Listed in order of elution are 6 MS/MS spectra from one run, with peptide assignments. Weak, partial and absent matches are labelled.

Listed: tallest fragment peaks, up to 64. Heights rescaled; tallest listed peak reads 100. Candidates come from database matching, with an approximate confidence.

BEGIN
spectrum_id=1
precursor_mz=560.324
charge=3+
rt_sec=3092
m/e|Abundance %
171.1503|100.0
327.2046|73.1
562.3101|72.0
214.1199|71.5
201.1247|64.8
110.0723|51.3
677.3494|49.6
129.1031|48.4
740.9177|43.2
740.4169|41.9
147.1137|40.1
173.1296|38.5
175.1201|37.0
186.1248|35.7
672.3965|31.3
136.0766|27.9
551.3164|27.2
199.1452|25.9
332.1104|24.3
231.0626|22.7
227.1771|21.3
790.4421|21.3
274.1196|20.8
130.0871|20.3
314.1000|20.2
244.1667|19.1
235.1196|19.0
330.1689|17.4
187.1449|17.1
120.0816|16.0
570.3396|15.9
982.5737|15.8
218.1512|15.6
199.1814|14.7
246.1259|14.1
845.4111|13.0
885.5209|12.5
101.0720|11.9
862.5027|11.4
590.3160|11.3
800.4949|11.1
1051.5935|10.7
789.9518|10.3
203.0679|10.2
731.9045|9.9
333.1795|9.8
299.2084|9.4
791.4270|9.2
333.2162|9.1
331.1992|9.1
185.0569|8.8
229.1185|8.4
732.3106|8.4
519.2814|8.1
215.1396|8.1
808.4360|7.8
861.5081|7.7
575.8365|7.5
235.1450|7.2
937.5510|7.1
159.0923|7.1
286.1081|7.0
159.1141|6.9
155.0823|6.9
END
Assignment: VVSLEVNHKPLESVK picked at isotope +1 (prob. 0.99)
Formula: C75H128N20O23 | Protein match: Eukaryotic translation initiation factor 5B (FUN12, Q5A782) | Location: 932-946 | Species: Candida albicans
Assignments:
171.1503 a2
110.0723 imm H
129.1031 y1-H2O
740.9177 y13^2+ isotope
740.4169 y13^2+
147.1137 y1
672.3965 y6
199.1452 b2
130.0871 y1-NH3
330.1689 int SLE
800.4949 y7
1051.5935 y9
789.9518 y14^2+
731.9045 y13-NH3^2+
333.2162 y3
575.8365 y10^2+
937.5510 y8

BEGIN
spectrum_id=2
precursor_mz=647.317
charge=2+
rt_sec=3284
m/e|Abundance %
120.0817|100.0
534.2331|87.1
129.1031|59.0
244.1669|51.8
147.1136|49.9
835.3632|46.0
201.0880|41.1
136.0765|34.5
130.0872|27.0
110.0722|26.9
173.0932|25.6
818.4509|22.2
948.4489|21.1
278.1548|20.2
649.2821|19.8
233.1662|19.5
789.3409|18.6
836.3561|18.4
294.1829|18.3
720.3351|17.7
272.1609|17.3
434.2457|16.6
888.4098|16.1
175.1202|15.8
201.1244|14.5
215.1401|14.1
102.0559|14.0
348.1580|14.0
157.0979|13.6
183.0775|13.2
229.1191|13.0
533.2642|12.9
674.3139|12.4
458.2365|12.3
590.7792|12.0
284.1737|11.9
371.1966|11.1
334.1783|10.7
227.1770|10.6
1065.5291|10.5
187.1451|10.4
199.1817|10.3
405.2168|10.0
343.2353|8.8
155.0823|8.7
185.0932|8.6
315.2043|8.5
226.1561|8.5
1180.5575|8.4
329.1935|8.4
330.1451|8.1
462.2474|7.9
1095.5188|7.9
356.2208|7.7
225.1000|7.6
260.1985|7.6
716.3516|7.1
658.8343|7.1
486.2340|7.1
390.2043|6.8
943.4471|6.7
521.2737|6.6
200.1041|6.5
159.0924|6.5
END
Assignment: SGTNDPSLSTWK picked at isotope +1 (prob. 0.60)
Assignments:
129.1031 y1-H2O
147.1136 y1
130.0872 y1-NH3
818.4509 y7
434.2457 y3
458.2365 y8-H2O^2+
521.2737 y4
159.0924 imm W

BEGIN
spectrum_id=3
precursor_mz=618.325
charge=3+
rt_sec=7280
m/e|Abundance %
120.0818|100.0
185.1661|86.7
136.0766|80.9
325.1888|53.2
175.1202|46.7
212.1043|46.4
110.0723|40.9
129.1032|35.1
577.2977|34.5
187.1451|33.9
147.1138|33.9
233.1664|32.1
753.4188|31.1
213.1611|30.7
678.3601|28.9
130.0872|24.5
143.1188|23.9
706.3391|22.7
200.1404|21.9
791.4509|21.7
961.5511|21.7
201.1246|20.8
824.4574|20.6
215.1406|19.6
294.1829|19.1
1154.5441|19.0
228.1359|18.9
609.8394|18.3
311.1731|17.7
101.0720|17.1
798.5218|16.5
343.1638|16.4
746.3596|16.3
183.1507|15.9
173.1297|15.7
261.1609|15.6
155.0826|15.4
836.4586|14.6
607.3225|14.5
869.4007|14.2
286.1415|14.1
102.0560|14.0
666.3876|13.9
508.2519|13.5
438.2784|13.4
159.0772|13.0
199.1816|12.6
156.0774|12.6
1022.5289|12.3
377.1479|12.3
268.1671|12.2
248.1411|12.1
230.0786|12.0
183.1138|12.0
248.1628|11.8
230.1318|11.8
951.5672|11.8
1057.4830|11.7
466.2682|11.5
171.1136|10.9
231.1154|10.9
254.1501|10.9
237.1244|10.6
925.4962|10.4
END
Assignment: IFPNLLPSTYESTVDR picked at isotope +1 (prob. 0.90)
Formula: C84H130N20O27 | Protein match: Mrs7p (MRS7, A0A1D8PCG9) | Location: 186-201 | Species: Candida albicans
Assignments:
120.0818 imm F
136.0766 imm Y
325.1888 int PNL
175.1202 y1
577.2977 y5
233.1664 a2
706.3391 y6
1154.5441 y10
261.1609 b2
869.4007 y7
286.1415 int PST
102.0560 imm E
1057.4830 y9
237.1244 y4-NH3^2+

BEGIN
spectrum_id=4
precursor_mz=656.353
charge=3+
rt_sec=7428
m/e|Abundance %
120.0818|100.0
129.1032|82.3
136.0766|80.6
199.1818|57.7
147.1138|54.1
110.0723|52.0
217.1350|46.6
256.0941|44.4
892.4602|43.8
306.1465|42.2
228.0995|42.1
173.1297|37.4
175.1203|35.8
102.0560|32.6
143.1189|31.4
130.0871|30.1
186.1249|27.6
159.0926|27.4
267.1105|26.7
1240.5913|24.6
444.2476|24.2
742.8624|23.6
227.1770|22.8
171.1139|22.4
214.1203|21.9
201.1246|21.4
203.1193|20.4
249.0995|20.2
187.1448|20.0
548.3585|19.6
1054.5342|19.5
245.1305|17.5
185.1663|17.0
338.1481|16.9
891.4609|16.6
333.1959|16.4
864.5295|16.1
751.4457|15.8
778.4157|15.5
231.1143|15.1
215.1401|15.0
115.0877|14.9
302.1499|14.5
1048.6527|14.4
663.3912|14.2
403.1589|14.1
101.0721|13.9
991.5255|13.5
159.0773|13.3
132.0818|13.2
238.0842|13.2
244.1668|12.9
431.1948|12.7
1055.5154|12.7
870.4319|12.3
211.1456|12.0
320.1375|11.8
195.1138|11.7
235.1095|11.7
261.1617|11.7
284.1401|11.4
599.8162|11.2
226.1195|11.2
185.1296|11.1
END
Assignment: LLGIGKDDYVNDDLFIR picked at isotope +1 (prob. 0.90)
Formula: C89H140N22O28 | Protein match: Mea1p (MEA1, Q5ANI4) | Location: 186-202 | Species: Candida albicans
Assignments:
120.0818 imm F
136.0766 imm Y
199.1818 a2
892.4602 y7
175.1203 y1
227.1770 b2
548.3585 y4
778.4157 y6
663.3912 y5
991.5255 y8
870.4319 y15^2+

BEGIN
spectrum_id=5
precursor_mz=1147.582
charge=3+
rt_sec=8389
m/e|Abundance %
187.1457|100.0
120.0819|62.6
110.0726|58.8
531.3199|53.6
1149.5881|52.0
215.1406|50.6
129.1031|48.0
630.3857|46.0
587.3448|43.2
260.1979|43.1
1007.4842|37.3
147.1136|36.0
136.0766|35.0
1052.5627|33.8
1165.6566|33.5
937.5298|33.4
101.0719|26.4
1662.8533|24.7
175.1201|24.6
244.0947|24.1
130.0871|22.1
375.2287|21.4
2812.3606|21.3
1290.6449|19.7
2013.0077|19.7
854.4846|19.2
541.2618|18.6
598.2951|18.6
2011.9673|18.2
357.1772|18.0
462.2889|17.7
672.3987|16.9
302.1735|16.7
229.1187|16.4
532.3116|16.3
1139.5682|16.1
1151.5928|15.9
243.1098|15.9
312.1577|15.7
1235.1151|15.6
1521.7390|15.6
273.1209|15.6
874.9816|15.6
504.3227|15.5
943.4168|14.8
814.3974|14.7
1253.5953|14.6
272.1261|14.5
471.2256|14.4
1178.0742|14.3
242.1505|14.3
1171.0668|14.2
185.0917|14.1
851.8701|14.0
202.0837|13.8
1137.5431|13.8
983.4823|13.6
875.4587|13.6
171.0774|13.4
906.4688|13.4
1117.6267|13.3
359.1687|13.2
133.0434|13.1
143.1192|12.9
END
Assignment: TLSANAGLDQLETISNC[Carbamidomethyl]QDEIIDGHIVGVDLK picked at isotope +2 (prob. 0.85)
Formula: C145H240N40O54S | Protein match: T-complex protein 1 subunit zeta (CCT6, A0A1D8PMN9) | Location: 457-488 | Species: Candida albicans
Assignments:
187.1457 a2
110.0726 imm H
531.3199 y5
215.1406 b2
129.1031 y1-H2O
630.3857 y6
260.1979 y2
147.1136 y1
1052.5627 y10
1165.6566 y11
937.5298 y9
101.0719 imm Q
130.0871 y1-NH3
375.2287 y3
541.2618 b6-NH3
2011.9673 y18
357.1772 int LDQ
302.1735 b3
243.1098 int NAG
273.1209 int SAN
272.1261 int GVD
1178.0742 y21^2+
242.1505 int AGL
133.0434 imm C(cam)

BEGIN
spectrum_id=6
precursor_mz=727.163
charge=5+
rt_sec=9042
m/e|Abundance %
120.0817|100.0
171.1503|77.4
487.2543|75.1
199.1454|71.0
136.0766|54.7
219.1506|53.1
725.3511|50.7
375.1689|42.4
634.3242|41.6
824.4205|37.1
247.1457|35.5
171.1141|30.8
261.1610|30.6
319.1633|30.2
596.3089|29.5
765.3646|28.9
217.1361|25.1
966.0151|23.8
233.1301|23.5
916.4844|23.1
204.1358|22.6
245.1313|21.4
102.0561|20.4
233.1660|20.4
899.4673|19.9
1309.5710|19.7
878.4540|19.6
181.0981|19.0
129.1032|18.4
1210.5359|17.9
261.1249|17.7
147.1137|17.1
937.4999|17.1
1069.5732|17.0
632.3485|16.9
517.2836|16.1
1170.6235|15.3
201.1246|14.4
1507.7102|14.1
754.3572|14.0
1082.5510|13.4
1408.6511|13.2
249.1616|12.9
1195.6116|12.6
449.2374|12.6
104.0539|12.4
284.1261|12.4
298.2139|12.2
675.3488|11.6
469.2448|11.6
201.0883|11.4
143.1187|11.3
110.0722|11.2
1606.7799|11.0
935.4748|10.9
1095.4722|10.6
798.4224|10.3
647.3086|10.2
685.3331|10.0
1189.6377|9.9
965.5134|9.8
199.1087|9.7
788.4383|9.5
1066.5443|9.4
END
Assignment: VVVADIDHTNNDVDVPYNIEGYPTLLMFPAN[Deamidated]GK (prob. 0.90)
Formula: C163H247N39O53S | Protein match: protein disulfide-isomerase (PDI1, A0A1D8PR99) | Location: 448-480 | Species: Candida albicans
Assignments:
120.0817 imm F
171.1503 a2
487.2543 y5
199.1454 b2
136.0766 imm Y
375.1689 int PYN
634.3242 y6
171.1141 int VA
319.1633 y3
765.3646 y7
217.1361 int LM-CO
233.1301 int PY-CO
204.1358 y2
245.1313 int LM
102.0561 imm E
878.4540 y8
181.0981 int PT-H2O
129.1032 y1-H2O
261.1249 int PY
147.1137 y1
1507.7102 b14
754.3572 b14^2+
104.0539 imm M
284.1261 int PAN[Deamidated]
298.2139 b3
143.1187 int VA-CO
110.0722 imm H
1606.7799 b15
647.3086 b12^2+
1189.6377 y11
199.1087 int PT

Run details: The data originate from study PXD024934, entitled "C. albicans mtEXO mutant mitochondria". The sample comes from Candida albicans. Digestion: trypsin. Acquisition: HCD on LTQ Orbitrap Elite.